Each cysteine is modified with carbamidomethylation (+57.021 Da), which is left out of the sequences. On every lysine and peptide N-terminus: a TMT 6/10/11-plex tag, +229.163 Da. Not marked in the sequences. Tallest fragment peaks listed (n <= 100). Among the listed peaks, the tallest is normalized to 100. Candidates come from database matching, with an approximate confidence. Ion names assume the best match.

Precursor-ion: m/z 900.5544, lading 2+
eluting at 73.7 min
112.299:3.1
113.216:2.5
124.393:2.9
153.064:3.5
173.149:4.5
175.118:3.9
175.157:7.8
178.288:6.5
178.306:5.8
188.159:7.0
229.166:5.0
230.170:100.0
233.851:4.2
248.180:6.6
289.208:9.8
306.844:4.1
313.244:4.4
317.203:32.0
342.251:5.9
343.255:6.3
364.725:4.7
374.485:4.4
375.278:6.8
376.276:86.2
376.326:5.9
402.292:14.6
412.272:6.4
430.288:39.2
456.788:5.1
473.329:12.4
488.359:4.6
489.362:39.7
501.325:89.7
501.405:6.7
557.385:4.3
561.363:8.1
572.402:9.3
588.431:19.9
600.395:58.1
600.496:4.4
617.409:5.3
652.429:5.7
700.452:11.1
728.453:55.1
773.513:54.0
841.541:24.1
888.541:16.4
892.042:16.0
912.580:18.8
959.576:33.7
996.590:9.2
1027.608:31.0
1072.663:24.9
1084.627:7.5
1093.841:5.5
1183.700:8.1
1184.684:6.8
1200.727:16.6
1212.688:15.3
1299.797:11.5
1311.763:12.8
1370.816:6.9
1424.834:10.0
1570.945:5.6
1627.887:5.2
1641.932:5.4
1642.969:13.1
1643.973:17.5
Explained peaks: 230.170 is cleaved tag, 289.208 is a1, 317.203 is b1, 376.276 is y1, 402.292 is a2, 412.272 is b2-H2O, 430.288 is b2, 473.329 is a3, 489.362 is y2, 501.325 is b3, 572.402 is a4, 588.431 is y3, 600.395 is b4, 728.453 is b5, 773.513 is y5, 841.541 is b6, 888.541 is y6, 892.042 is parent-NH3(2+), 912.580 is b7, 959.576 is y7, 1027.608 is b8, 1072.663 is y8, 1084.627 is b9, 1183.700 is y9-NH3, 1184.684 is a10, 1200.727 is y9, 1212.688 is b10, 1299.797 is y10, 1311.763 is b11, 1370.816 is y11, 1424.834 is b12
Likeliest peptide: SLAVQLADGQVLK (0.99)
Mods: only the fixed ones
Precursor mass error: +1.1 ppm
Intensity explained: 80%
Bonds covered: 12 of 12
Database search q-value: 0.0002
From protein: Elongator complex protein 1 (Elp1, Q7TT37)
Species: Mus musculus
Neutral mass: 1799.094 Da
Residues whose order the peaks leave open: none

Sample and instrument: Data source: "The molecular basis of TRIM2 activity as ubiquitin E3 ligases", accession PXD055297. Species in the dataset: Homo sapiens and Mus musculus. Recorded for this sample: method: TMT isobaric labelling, high pH reversed-phase fractionation, nanoLC-MS/MS DDA; fraction: fraction 3. Cleavage enzyme: trypsin. Ions fragmented via HCD.